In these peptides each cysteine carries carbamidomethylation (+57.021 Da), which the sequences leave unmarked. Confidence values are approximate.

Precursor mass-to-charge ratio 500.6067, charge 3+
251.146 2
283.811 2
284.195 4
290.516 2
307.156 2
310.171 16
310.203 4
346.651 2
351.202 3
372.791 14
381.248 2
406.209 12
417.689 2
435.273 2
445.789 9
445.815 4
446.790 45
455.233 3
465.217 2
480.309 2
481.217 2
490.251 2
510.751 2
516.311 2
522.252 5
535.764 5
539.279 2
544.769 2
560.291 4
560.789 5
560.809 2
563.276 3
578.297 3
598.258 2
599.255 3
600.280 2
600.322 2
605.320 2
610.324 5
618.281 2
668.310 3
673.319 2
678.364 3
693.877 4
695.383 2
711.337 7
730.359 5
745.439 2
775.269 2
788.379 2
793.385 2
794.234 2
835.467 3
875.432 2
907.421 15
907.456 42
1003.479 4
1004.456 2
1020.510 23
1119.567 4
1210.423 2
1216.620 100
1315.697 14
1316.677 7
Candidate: LAVPVINDRPDYK
How sure: 99%
Precursor error: -10.7 ppm
Explained intensity: 48%
Observed mass: 1498.798 Da
Stretches of unproven order: P10-D11, Y12-K13
Assigned peaks: 284.195: b3 | 310.171: y2 | 381.248: b4 | 480.309: b5 | 510.751: y8 2+ | 522.252: y4 | 539.279: internal PVIND | 560.291: y9 2+ | 560.789: y9 2+ isotope | 678.364: y5 | 693.877: y12 2+ | 695.383: internal PVINDR | 793.385: y6 | 907.421: y7 | 1003.479: y8-NH3 | 1020.510: y8 | 1119.567: y9 | 1216.620: y10 | 1315.697: y11

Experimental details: Proteolytic enzyme: trypsin.